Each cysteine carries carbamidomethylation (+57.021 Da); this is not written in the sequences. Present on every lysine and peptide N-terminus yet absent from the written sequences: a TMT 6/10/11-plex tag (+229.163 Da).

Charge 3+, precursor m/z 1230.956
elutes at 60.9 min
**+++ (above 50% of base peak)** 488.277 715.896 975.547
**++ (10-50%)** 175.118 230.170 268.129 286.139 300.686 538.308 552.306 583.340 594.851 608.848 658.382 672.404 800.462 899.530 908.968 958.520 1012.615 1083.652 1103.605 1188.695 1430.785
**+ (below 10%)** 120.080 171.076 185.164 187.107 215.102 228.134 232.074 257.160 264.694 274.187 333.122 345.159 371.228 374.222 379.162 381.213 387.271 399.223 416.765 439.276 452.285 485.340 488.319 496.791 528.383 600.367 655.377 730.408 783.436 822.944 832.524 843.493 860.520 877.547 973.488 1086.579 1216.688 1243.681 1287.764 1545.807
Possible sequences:
1. VRDFLDQLVDVDGDEEAGGSTCALVQPSTIVR, 99%
Formula: C154[13C]4H257N42[15N]O56S
Matched intensity: 88%
Cleavages seen: 23 of 31
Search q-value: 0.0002
Protein's organism: Rattus norvegicus
Residues the ladder does not order: V1-R2, V11-D12, G13-D14, E16-A17, G18-T21, P27-S28
Interpreted peaks: 488.277 is b6^2, 715.896 is b10^2, 975.547 is b6, 552.306 is b7^2, 672.404 is y6, 175.118 is y1, 899.530 is y8, 608.848 is b8^2, 800.462 is y7, 958.520 is b6-NH3, 1103.605 is b7, 230.170 is tag ion, 1012.615 is y9, 583.340 is b3-NH3, 908.968 is b14^2, 1430.785 is b10, 658.382 is b9^2, 1188.695 is a8, 268.129 is int. PST-H2O, 300.686 is b3^2, 1083.652 is y10, 286.139 is int. PST, 600.367 is b3, 822.944 is b12^2, 730.408 is b4-NH3, 345.159 is int. CAL, 783.436 is y7-NH3, 187.107 is int. VD-CO, 1086.579 is b7-NH3, 1216.688 is b8, 399.223 is int. PSTI, 973.488 is b15^2, 274.187 is y2, 832.524 is a5, 387.271 is y3, 1243.681 is y11, 843.493 is b5-NH3, 655.377 is y6-NH3, 215.102 is int. VD, 485.340 is b2, 120.080 is immonium F, 860.520 is b5, 333.122 is int. TCA, 257.160 is y2-NH3, 374.222 is b4^2, 232.074 is int. CA, 488.319 is y4, 228.134 is int. VQ, 1545.807 is y15

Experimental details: Organism(s): Rattus norvegicus. Experimental condition: material: whole brain. Enzymatic digestion was performed using trypsin. Instrument: Orbitrap Fusion (fragmentation by HCD).